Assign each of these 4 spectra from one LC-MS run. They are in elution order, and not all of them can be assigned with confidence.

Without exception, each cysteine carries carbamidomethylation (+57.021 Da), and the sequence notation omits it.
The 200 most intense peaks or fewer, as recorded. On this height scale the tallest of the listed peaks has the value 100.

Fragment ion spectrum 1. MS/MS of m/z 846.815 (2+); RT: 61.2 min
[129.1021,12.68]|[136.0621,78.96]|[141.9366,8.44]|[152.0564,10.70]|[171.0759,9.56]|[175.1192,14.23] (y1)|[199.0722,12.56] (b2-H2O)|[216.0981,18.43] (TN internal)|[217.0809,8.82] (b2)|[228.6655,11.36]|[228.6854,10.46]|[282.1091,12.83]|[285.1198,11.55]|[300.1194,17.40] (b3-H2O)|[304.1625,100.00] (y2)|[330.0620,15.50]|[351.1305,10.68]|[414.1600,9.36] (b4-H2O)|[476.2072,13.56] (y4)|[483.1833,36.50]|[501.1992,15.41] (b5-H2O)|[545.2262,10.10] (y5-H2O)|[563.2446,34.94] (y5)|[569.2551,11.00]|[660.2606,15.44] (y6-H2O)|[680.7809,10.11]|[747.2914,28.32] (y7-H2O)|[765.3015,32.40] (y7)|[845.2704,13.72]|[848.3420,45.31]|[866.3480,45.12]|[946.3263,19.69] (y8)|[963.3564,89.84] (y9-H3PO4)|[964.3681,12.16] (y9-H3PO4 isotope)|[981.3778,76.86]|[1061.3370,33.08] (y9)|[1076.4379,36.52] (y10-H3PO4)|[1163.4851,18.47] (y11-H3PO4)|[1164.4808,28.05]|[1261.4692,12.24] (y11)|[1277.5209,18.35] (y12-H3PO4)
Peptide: ESTNSLDT(ph)SDSGDER
Certainty: less likely, 35%
Not ruled out: ESTNS(ph)LDTSDSGDER - less likely, 25%; ESTNSLDTS(ph)DSGDER - less likely, 20%; ESTNSLDTSDS(ph)GDER - less likely, 20%
Protein's organism: Caenorhabditis elegans

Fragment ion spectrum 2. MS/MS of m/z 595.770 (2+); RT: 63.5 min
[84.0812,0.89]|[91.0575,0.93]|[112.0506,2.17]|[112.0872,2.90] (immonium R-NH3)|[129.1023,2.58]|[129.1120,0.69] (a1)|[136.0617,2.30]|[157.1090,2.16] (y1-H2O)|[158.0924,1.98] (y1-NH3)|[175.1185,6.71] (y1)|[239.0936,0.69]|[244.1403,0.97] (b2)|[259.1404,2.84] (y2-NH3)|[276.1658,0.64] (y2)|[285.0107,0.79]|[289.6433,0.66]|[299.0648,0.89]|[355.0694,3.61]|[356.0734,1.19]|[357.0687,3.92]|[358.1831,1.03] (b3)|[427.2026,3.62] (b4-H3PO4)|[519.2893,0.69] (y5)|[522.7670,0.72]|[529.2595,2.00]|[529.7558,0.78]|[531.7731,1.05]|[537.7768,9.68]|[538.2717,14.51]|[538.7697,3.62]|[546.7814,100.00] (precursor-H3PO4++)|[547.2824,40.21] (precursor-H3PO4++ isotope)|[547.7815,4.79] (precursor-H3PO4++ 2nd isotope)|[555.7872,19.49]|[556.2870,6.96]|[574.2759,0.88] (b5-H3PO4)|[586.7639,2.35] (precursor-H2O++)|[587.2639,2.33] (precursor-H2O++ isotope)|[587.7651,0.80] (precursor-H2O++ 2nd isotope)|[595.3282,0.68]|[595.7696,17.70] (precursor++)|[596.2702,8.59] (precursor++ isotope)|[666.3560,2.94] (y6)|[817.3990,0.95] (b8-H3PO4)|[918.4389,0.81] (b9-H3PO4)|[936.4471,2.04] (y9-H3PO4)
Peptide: RSNS(ph)FSGVTR
Certainty: highly likely, 85%
Not ruled out: something unlisted - less likely, 15%
Modified residues: phosphorylation on S4; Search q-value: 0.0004; Protein's organism: Caenorhabditis elegans

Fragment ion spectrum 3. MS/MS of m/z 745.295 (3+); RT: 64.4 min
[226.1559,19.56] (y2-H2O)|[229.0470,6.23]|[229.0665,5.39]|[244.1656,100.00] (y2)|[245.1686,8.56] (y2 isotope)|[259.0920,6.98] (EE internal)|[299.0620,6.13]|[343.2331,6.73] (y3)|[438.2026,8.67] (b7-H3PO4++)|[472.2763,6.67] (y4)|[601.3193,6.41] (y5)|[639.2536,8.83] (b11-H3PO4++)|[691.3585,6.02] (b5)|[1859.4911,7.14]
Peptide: RKQYDS(ph)DGDDDEEEEVPK
Certainty: highly likely, 90%
Modified residues: phosphorylation on S6; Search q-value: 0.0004; Protein's organism: Caenorhabditis elegans

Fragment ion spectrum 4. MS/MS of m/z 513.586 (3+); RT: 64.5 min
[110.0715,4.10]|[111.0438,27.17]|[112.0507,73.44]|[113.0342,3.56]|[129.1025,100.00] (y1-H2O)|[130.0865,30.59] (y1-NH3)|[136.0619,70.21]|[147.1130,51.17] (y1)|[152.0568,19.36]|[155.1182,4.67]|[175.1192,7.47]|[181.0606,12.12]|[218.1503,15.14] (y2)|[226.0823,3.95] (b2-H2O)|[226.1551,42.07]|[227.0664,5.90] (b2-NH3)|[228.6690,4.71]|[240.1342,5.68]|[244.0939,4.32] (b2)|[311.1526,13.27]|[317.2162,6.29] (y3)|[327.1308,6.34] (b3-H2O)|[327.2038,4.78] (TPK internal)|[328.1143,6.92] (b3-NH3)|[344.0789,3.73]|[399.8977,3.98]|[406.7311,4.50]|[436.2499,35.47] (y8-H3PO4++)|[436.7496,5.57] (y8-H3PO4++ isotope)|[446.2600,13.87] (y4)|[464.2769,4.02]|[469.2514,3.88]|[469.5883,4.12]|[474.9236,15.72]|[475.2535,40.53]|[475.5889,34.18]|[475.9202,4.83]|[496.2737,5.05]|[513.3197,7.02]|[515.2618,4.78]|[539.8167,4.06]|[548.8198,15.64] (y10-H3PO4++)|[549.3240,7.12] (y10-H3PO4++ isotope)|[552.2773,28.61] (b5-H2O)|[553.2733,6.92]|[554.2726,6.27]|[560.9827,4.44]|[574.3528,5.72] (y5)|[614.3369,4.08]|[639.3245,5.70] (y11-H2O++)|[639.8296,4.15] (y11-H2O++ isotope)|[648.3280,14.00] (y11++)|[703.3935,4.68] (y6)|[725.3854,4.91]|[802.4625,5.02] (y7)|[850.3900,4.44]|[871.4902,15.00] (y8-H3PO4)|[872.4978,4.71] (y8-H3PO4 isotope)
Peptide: QDTPKS(ph)VEKEVAK
Certainty: almost certain, 99%
Modified residues: phosphorylation on S6; Protein's organism: Caenorhabditis elegans

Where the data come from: Sample from Caenorhabditis elegans. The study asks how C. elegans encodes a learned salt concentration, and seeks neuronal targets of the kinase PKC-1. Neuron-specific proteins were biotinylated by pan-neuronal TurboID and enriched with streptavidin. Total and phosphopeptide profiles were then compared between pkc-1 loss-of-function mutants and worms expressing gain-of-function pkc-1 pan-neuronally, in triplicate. The protease used was trypsin. Instrument and fragmentation method: Q Exactive HF, HCD.